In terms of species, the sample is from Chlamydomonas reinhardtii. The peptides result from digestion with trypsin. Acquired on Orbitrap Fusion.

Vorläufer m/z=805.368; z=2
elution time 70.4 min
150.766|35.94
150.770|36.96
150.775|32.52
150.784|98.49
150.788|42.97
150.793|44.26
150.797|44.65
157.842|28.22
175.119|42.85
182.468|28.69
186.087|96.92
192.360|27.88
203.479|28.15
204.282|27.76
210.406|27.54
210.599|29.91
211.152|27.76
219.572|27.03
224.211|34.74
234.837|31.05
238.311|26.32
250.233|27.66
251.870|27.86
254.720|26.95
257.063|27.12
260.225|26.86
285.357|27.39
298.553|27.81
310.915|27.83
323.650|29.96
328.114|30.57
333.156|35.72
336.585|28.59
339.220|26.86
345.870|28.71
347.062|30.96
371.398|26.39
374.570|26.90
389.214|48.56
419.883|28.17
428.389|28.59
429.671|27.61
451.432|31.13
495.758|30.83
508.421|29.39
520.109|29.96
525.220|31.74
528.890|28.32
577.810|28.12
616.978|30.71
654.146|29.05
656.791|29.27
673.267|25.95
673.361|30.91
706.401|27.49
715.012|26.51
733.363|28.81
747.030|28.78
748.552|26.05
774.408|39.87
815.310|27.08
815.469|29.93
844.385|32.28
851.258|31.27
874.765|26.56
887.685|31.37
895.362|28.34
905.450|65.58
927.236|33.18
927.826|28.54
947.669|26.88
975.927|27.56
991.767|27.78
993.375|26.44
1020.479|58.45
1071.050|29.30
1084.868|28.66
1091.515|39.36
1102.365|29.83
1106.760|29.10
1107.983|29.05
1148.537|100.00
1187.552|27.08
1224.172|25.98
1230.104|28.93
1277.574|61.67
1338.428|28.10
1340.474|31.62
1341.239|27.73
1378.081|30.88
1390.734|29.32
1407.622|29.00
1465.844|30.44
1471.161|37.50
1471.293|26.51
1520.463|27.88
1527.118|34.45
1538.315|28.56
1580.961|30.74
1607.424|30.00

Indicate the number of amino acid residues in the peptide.
It has 15 residues.

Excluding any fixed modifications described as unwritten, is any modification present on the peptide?
Negative.

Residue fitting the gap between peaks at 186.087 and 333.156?
Observed difference: 147.069. Matching residue: phenylalanine (F). Residue mass: 147.068.

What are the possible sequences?
ANFEGADMTNAVVDR (confidence 99%)

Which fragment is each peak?
y1 = 175.119, b2 = 186.087, b3 = 333.156, y3 = 389.214, y6 = 673.361, y7 = 774.408, y8 = 905.450, y9 = 1020.479, y10 = 1091.515, y11 = 1148.537, y12 = 1277.574, y13-17 = 1407.622